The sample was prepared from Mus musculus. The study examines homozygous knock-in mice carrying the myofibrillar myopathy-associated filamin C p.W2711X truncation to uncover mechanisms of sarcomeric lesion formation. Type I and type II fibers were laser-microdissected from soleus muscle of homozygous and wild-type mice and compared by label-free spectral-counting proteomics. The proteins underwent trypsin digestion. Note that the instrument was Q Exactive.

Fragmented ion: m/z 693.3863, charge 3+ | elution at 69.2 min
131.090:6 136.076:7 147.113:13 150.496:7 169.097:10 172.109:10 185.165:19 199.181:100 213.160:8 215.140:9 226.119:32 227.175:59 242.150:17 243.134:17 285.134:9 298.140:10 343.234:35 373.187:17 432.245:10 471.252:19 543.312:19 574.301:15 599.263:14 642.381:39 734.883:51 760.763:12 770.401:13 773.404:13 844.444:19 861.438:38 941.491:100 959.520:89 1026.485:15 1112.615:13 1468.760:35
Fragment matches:
147.11: y1
432.25: y3
642.38: y5
959.52: y8
1468.76: y12
734.88: y12++
770.40: y13++
227.18: b2
861.44: y15-NH3++
199.18: a2
169.10: int. AP
226.12: int. PQ
242.15: int. LQ
285.13: int. FH
373.19: int. PQF
136.08: Y immonium
Suggested sequence: LLLQAAPQFHPGYPLK(fo)EK (0.40)
Precursor neutral mass: 2077.137 Da